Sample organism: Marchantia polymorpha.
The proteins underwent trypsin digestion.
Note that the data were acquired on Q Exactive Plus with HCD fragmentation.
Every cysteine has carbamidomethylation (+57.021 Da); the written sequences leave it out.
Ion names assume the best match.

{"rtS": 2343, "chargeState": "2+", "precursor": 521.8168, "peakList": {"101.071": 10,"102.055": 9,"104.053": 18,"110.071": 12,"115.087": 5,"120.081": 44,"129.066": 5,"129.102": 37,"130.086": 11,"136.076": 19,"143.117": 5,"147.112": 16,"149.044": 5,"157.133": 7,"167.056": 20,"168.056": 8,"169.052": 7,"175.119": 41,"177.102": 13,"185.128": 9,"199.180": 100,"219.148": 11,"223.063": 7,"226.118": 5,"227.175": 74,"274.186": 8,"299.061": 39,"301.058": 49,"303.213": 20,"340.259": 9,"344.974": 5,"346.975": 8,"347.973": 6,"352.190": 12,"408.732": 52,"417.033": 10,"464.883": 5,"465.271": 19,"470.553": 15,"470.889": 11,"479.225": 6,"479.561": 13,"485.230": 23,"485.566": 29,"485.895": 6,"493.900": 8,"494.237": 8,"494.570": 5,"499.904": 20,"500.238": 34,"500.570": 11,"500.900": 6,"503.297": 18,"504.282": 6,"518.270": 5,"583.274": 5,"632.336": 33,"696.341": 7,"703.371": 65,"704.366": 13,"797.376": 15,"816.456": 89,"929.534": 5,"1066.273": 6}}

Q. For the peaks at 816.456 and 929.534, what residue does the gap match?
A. Delta = 113.078; match: leucine or isoleucine (L/I) (residue mass 113.084).

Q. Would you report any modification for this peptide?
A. Nope.

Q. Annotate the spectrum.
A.
102.055,imm E
157.133,int(LA-CO)
175.119,y1
185.128,int(LA)
199.180,a2
227.175,b2
303.213,y2
340.259,b3
352.190,y6^2+
408.732,y7^2+
465.271,y8^2+
503.297,y4
632.336,y5
703.371,y6
816.456,y7
929.534,y8

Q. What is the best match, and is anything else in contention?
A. LLLAEAEKR
Certainty: very high
Close rivals: n/a